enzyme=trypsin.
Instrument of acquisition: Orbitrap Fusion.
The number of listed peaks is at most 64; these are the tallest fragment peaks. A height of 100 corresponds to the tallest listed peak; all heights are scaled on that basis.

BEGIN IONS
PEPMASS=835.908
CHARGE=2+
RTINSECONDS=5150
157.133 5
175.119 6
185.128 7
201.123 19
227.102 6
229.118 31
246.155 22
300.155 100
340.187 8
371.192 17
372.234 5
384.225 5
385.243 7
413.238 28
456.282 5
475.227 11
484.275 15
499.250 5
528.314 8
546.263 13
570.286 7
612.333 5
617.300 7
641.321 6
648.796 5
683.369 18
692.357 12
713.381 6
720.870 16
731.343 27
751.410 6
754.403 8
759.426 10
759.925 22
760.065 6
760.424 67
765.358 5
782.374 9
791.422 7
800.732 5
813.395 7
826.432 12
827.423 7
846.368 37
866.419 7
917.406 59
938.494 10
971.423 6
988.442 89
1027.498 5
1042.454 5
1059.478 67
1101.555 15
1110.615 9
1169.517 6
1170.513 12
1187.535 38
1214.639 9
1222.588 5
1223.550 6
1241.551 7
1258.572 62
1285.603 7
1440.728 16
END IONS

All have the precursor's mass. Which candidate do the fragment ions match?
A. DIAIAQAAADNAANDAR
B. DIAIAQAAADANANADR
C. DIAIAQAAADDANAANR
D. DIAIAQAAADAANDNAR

A, sequence DIAIAQAAADNAANDAR. Number of matched b and y ions: 19 for A, 17 for B, 15 for C and 17 for D.

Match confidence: 0.99
Fragment annotation: y(1) 175.119, y(2) 246.155, y(4) 475.227, y(5) 546.263, y(6) 617.300, y(7) 731.343, y(8) 846.368, y(9) 917.406, y(10) 988.442, y(11) 1059.478, y(12) 1187.535, y(13) 1258.572, b(2) 229.118, b(3) 300.155, b(4) 413.238, b(5) 484.275, b(6) 612.333, b(7) 683.369, b(8) 754.403, y(10)-NH3 971.423, y(11)-NH3 1042.454, y(12)-H2O 1169.517, y(12)-NH3 1170.513, y(13)-NH3 1241.551, a(2) 201.123, a(4) 385.243, a(5) 456.282, IA-CO internal 157.133, IA internal 185.128, AIAQ internal 384.225
Further peaks fit a co-eluting peptide: KTPEIYFVGNSISSK, charge 2, m/z 835.44; its peaks: y(7) 692.357, y(8) 791.422, y(9) 938.494, y(10) 1101.555, y(11) 1214.639, y(13) 1440.728